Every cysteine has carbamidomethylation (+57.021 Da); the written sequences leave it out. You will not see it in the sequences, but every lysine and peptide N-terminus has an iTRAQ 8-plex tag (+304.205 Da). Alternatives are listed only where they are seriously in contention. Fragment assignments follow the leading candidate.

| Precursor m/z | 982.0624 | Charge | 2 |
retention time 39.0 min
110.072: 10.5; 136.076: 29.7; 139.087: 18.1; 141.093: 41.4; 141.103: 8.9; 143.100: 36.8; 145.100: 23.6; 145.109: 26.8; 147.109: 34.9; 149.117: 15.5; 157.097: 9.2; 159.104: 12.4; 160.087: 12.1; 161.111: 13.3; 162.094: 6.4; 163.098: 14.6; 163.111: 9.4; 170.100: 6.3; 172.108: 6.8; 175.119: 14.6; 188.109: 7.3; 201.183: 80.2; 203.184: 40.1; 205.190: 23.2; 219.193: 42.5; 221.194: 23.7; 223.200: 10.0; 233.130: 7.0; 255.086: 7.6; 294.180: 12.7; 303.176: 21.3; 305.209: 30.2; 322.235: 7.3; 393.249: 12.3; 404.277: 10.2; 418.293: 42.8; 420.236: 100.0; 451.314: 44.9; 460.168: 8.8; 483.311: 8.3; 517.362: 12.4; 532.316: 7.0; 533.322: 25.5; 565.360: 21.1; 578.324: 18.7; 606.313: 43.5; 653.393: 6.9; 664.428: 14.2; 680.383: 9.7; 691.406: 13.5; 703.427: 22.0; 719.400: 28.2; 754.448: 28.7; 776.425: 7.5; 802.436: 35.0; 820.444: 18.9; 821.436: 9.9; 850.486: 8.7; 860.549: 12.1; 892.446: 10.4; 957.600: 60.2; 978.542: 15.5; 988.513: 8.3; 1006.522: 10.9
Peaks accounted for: y1 = 451.314 | y2 = 565.360 | y3 = 664.428 | y5 = 860.549 | y6 = 957.600 | b1 = 420.236 | b2 = 606.313 | b3 = 719.400 | b4 = 820.444 | b5 = 1006.522 | b4-H2O = 802.436 | b5-H2O = 988.513 | a2 = 578.324 | a3 = 691.406 | int. PPV = 294.180 | int. PPVV = 393.249 | whole tag = 305.209
Proposed sequence: DWITWPPVVNK
Match probability: 99%
Modified residues: only the fixed ones
Calculated monoisotopic mass: 1962.1188 Da
Precursor error: -4.4 ppm
Intensity explained: 36%
Cleavages seen: 9 of 10
Protein: Rieske domain-containing protein (MAE_28090, B0JJI9)
Taxon: Microcystis aeruginosa
Order taken from the database: P7-V8

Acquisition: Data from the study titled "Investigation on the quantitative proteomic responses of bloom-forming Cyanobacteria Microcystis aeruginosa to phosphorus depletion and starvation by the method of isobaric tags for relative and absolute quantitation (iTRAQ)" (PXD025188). Derived from Microcystis aeruginosa. The study asks how phosphorus limitation changes the proteome of the bloom-forming cyanobacterium Microcystis aeruginosa FACHB-905 and its microcystin production. Cultures were grown for 7 days at 5.4, 0.054 or 0 mg/L phosphorus, and biological replicates were combined in one 8-plex iTRAQ experiment. The runs are the 15 SCX fractions of that single labelled mixture. Sample details: strain: FACHB-905; material: cells; medium: BG-11 with varied phosphorus; time: 7 days; mixed conditions: phosphorus 5.4 mg/L (2 replicates), 0.054 mg/L (3 replicates), 0 mg/L (3 replicates); fraction: SCX fraction 6. The protease here was trypsin. The fragmentation method was HCD, and the measurements were made on Q Exactive HF.